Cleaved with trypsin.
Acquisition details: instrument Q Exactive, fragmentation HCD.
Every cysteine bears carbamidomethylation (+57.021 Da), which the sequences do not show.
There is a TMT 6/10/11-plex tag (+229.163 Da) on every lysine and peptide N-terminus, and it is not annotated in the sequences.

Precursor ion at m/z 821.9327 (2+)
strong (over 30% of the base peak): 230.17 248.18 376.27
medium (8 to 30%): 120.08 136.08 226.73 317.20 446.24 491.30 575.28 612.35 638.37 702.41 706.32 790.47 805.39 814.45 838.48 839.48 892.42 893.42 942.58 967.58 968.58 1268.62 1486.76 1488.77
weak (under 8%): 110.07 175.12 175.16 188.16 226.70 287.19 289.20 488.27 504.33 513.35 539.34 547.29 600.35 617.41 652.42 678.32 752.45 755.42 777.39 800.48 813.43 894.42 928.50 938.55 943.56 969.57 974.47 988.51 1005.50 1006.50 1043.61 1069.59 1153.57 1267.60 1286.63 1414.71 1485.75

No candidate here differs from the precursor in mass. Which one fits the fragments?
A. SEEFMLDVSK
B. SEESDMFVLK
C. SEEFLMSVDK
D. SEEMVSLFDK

D, peptide SEEMVSLFDK. Matched fragment ions of the b and y series: 6 for A, 6 for B, 6 for C and 12 for D.

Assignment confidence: fairly confident, 90%
Ions assigned: 230.17 intact tag, 376.27 y(1), 575.28 b(3), 706.32 b(4), 805.39 b(5), 839.48 y(5) M+1, 838.48 y(5), 446.24 b(2), 893.42 b(6) M+1, 491.30 y(2), 892.42 b(6), 120.08 immonium F, 638.37 y(3), 317.20 b(1), 813.43 parent-NH3^2, 547.29 a(3), 777.39 a(5), 1267.60 b(9), 678.32 a(4), 894.42 b(6) M+2, 289.20 a(1), 1005.50 b(7)